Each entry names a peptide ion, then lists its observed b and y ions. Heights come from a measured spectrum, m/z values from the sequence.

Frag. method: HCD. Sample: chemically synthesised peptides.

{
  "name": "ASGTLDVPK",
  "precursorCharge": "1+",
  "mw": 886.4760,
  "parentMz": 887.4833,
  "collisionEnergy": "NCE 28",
  "mz_values": [147.113, 244.166, 317.146, 343.234, 430.230, 458.261, 545.257, 571.345, 644.325, 729.414],
  "intensity_values": [6, 97, 22, 47, 14, 23, 100, 9, 88, 7],
  "ion": ["y1", "y2", "b4", "y3", "b5", "y4", "b6", "y5", "b7", "y7"]
}

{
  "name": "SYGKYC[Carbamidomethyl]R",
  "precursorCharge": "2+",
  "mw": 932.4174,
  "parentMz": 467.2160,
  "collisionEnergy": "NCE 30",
  "mz_values": [175.119, 251.103, 308.124, 313.658, 335.150, 342.168, 423.700, 498.213, 626.308, 683.329, 846.393],
  "intensity_values": [14, 11, 2, 6, 7, 31, 22, 38, 10, 100, 2],
  "ion": ["y1", "b2", "b3", "y4^2", "y2", "y5^2", "y6^2", "y3", "y4", "y5", "y6"]
}

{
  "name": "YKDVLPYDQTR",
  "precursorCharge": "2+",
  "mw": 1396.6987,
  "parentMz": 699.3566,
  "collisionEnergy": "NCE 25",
  "mz_values": [292.166, 404.225, 407.193, 506.261, 519.252, 617.825, 619.345, 682.315, 779.368, 892.452, 991.521, 994.488, 1106.548],
  "intensity_values": [20, 6, 11, 14, 1, 10, 44, 3, 100, 35, 12, 3, 41],
  "ion": ["b2", "y3", "b3", "b4", "y4", "y10^2", "b5", "y5", "y6", "y7", "y8", "b8", "y9"]
}

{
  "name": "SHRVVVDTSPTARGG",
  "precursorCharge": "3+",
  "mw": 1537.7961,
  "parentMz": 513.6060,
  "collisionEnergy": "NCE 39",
  "mz_values": [191.103, 225.098, 240.638, 279.653, 289.162, 290.172, 323.169, 339.706, 360.199, 381.199, 397.219, 447.743, 461.247, 480.268, 558.299, 579.336, 645.331, 657.860, 678.405, 746.379, 793.432, 861.406, 894.479, 960.474, 981.511],
  "intensity_values": [4, 9, 11, 30, 3, 26, 1, 8, 15, 16, 23, 4, 44, 17, 100, 28, 18, 2, 9, 12, 30, 8, 3, 2, 1],
  "ion": ["b3^2", "b2", "b4^2", "y6^2", "y3", "b5^2", "y7^2", "b6^2", "y4", "b3", "b7^2", "b8^2", "y5", "b4", "y6", "b5", "y7", "y13^2", "b6", "y8", "b7", "y9", "b8", "y10", "b9"]
}

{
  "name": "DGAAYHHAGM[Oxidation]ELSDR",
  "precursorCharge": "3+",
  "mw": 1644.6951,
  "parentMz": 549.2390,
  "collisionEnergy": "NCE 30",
  "mz_values": [173.056, 175.119, 244.093, 290.146, 315.130, 376.659, 377.178, 383.674, 412.178, 440.688, 447.703, 478.193, 490.262, 514.206, 516.232, 578.727, 584.762, 615.252, 619.305, 635.269, 666.294, 701.812, 736.299, 737.331, 752.311, 765.841, 766.340, 823.348, 894.399, 1031.458],
  "intensity_values": [74, 21, 72, 2, 17, 5, 25, 5, 6, 7, 2, 1, 22, 8, 43, 10, 61, 6, 24, 6, 64, 100, 4, 32, 7, 7, 13, 24, 27, 26],
  "ion": ["b2", "y1", "b3", "y2", "b4", "b7^2", "y3", "y6^2", "b8^2", "b9^2", "y8^2", "b5", "y4", "b10^2", "y9^2", "b11^2", "y10^2", "b6", "y5", "b12^2", "y11^2", "y12^2", "b14^2", "y13^2", "b7", "y14^2", "y6", "b8", "y8", "y9"]
}

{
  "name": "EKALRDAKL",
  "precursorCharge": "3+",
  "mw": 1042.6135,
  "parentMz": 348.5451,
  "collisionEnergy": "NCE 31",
  "mz_values": [132.102, 260.197, 301.685, 331.234, 358.227, 393.745, 456.767, 457.793, 602.362, 713.394, 715.446, 784.431, 786.483],
  "intensity_values": [100, 14, 9, 21, 23, 83, 95, 9, 25, 9, 7, 19, 7],
  "ion": ["y1", "y2", "y5^2", "y3", "y6^2", "y7^2", "b8^2", "y8^2", "y5", "b6", "y6", "b7", "y7"]
}

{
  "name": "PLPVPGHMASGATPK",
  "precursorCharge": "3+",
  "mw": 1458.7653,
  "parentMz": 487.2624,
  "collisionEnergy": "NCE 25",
  "mz_values": [211.144, 244.166, 349.703, 450.224, 478.735, 527.261, 560.304, 576.795, 625.322, 631.341, 681.864, 762.381, 956.462, 1053.515],
  "intensity_values": [25, 4, 2, 4, 1, 100, 2, 5, 66, 5, 4, 4, 1, 13],
  "ion": ["b2", "y2", "b7^2", "y9^2", "y10^2", "y11^2", "y6", "y12^2", "y13^2", "y7", "y14^2", "y8", "y10", "y11"]
}

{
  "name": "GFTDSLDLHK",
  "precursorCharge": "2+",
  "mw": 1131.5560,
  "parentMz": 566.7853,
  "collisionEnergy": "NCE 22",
  "mz_values": [147.113, 205.097, 284.172, 306.145, 356.703, 397.256, 414.217, 421.172, 464.740, 508.204, 512.283, 538.275, 621.288, 625.367, 712.399, 736.315, 827.426, 849.399, 928.473, 986.458],
  "intensity_values": [14, 41, 10, 19, 1, 11, 4, 6, 100, 6, 17, 14, 4, 13, 31, 5, 44, 4, 82, 15],
  "ion": ["y1", "b2", "y2", "b3", "y6^2", "y3", "y7^2", "b4", "y8^2", "b5", "y4", "y9^2", "b6", "y5", "y6", "b7", "y7", "b8", "y8", "b9"]
}

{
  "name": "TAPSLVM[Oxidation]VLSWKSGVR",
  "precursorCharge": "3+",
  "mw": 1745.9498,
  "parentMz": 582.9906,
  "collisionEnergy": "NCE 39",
  "mz_values": [173.092, 175.119, 331.209, 366.711, 410.227, 418.241, 466.769, 516.303, 546.336, 589.821, 639.355, 695.897, 732.415, 739.413, 787.940, 819.447, 932.531, 1031.600, 1178.635, 1477.820],
  "intensity_values": [29, 32, 10, 4, 7, 48, 10, 9, 38, 29, 16, 6, 37, 11, 3, 100, 66, 45, 18, 2],
  "ion": ["b2", "y1", "y3", "y6^2", "y7^2", "y4", "y8^2", "y9^2", "y5", "y10^2", "y11^2", "y12^2", "y6", "y13^2", "y14^2", "y7", "y8", "y9", "y10", "y13"]
}

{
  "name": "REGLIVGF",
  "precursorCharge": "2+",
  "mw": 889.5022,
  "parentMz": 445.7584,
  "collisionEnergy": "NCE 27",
  "mz_values": [166.086, 223.108, 322.176, 334.708, 456.257, 569.341, 668.409, 725.430],
  "intensity_values": [60, 80, 10, 2, 14, 90, 100, 53],
  "ion": ["y1", "y2", "y3", "b6^2", "b4", "b5", "b6", "b7"]
}